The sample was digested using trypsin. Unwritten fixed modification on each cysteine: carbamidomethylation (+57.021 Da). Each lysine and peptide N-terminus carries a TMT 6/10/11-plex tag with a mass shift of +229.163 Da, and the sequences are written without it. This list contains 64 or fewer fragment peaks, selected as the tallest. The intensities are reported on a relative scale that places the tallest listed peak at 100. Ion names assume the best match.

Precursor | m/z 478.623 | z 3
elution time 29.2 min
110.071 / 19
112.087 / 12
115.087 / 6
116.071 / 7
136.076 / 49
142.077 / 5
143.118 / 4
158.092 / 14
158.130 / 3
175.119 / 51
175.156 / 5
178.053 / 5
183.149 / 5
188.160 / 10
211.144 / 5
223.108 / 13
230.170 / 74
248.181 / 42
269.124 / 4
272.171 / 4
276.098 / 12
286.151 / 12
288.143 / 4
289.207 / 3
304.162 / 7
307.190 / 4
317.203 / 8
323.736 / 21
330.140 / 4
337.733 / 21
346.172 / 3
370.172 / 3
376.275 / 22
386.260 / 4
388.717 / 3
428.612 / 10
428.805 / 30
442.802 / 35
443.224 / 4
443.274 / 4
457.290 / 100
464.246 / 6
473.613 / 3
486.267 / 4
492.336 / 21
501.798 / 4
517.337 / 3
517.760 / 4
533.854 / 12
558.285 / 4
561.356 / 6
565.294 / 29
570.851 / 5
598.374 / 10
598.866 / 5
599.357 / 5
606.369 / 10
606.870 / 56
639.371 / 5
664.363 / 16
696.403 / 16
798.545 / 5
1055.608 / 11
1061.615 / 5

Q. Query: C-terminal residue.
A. Arginine [R].

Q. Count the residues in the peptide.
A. It contains 8 residues.

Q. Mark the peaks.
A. 112.087 = imm(R-NH3) | 158.092 = y1-NH3 | 175.119 = y1 | 230.170 = tag ion | 286.151 = y2-H2O | 289.207 = a1 | 304.162 = y2 | 317.203 = b1 | 337.733 = b2^2 | 386.260 = b3^2 | 442.802 = b4^2 | 457.290 = parent-CH4SO^3 | 486.267 = y4-CH4SO | 492.336 = b5^2 | 696.403 = y6-CH4SO

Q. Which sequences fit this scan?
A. SKPIVM[+15.9949]ER
Est. probability: 99%

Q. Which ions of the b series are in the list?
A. b1, b2, b3, b4 and b5.

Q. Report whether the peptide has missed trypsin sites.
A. No site was missed.

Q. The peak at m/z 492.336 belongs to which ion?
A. m/z 492.336 is due to b5^2, that is, the first 5 residues (SKPIV), charge 2+.